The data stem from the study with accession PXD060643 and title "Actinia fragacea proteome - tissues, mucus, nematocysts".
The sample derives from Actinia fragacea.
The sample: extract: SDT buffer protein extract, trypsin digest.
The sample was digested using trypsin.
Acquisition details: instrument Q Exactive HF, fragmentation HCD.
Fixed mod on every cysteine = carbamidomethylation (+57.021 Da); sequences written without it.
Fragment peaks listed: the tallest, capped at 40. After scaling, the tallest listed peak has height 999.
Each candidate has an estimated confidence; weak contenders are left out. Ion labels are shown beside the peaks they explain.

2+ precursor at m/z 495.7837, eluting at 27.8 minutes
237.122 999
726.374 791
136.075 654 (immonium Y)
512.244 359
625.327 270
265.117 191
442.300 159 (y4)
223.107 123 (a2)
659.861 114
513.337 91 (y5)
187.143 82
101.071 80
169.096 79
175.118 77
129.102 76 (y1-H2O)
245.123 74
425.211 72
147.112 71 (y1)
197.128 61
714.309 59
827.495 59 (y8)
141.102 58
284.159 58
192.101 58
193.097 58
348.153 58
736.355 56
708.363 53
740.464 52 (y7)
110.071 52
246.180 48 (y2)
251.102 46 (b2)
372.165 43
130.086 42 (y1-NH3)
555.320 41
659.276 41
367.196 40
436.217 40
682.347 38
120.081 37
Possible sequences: {"YSNLAPVVK": "90%"}
Mods: none
Chemical formula: C46H75N11O13
Precursor error: -1.7 ppm
Matched intensity: 26%
Cleavages seen: 6 of 8
Protein match: Failed axon connections homolog (LOC116292858, A0A6P8HM51)
Neutral mass: 989.553 Da
Cleavage: one end was not made by the enzyme
Order taken from the database: N3-L4, P6-V7